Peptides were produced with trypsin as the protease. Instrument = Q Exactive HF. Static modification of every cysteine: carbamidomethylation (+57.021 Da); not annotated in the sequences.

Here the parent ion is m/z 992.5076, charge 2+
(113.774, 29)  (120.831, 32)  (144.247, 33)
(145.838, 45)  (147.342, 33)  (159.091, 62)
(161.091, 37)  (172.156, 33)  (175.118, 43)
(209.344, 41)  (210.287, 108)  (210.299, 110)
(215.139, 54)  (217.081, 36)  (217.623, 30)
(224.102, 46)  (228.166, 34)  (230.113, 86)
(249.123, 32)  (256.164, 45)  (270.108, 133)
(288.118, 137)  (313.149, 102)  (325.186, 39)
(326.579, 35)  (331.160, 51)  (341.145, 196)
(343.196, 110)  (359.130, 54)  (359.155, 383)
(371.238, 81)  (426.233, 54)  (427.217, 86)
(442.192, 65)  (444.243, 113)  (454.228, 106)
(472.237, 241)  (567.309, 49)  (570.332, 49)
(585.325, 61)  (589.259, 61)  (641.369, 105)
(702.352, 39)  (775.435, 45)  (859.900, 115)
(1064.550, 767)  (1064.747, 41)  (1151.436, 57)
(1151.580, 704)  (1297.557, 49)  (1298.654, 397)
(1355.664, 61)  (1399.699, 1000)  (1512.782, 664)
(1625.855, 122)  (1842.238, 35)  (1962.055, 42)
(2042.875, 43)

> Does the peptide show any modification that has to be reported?
Negative.

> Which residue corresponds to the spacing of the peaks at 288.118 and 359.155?
The residue matching the gap of 71.037 is alanine (A), residue mass 71.037.

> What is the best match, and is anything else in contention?
ESAAIITFSPYYAGAAPVR (very likely)

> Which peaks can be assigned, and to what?
175.118 [y1]; 215.139 [internal-IT]; 217.081 [b2]; 230.113 [internal-SAA]; 249.123 [internal-TF]; 256.164 [internal-AAI]; 270.108 [b3-H2O]; 288.118 [b3]; 331.160 [a4]; 341.145 [b4-H2O]; 343.196 [internal-SAAI]; 359.155 [b4]; 371.238 [y3]; 444.243 [a5]; 454.228 [b5-H2O]; 472.237 [b5]; 567.309 [b6-H2O]; 570.332 [y6]; 585.325 [b6]; 641.369 [y7]; 1064.550 [y10]; 1151.580 [y11]; 1298.654 [y12]; 1399.699 [y13]; 1512.782 [y14]; 1625.855 [y15]

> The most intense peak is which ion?
The peak at m/z 1399.699 comes from y13, that is, the last 13 residues (TFSPYYAGAAPVR), charge 1+.

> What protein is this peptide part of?
Vacuolar protein sorting-associated protein 13A-like (LOC116294988, A0A6P8HSY8, Actinia tenebrosa), residues 2844 to 2862.